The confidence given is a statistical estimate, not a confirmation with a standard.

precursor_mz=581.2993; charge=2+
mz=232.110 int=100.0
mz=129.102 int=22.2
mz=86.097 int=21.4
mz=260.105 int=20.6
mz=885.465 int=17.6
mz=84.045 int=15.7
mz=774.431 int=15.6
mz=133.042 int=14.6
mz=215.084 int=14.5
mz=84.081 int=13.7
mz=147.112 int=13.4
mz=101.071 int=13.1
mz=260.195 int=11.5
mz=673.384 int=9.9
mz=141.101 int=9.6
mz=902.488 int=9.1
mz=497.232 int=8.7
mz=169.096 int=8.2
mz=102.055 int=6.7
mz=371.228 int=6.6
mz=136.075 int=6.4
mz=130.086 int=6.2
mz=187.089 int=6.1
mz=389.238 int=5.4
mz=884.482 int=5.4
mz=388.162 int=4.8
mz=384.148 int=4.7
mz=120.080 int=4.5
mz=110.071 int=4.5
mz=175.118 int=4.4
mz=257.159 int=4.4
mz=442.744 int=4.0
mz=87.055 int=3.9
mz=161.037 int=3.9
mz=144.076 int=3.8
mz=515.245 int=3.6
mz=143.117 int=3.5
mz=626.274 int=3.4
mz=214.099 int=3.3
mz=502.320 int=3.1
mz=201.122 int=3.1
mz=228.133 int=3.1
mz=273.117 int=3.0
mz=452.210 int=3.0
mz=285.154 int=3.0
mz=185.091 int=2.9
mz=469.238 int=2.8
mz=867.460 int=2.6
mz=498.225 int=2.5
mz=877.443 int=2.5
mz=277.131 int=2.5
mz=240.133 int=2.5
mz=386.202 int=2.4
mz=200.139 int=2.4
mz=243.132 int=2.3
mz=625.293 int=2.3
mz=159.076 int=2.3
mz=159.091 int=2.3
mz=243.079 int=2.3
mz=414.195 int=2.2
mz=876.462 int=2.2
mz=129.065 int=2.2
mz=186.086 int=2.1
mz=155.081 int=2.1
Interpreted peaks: 147.112 is y1; 260.195 is y2; 389.238 is y3; 502.320 is y4; 673.384 is y6; 774.431 is y7; 902.488 is y8; 260.105 is b2; 388.162 is b3; 129.102 is y1-H2O; 130.086 is y1-NH3; 371.228 is y3-H2O; 884.482 is y8-H2O; 885.465 is y8-NH3; 442.744 is y8-H2O++; 133.042 is a1; 232.110 is a2; 159.076 is internal TG; 200.139 is internal VQ-CO; 228.133 is internal VQ; 243.132 is internal IE; 273.117 is internal TGN; 285.154 is internal GNI; 386.202 is internal VQTG; 414.195 is internal GNIE; 84.045 is imm. E-H2O; 84.081 is imm. K-NH3; 86.097 is imm. L/I; 87.055 is imm. N; 101.071 is imm. Q; 102.055 is imm. E
Suggested sequence: C(+57.02)VQTGNIELK (prob. 99%)
PTMs: carbamidomethylation on C1
Monoisotopic mass: 1160.5860 Da
Error: -1.6 ppm
Bonds covered: 7 of 9
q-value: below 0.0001
Observed mass: 1160.584 Da

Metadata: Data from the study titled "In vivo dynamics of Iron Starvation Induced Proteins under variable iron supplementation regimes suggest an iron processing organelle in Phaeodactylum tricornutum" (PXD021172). The biological material was derived from Phaeodactylum tricornutum. Cleavage enzyme: trypsin. Run on Q Exactive Plus.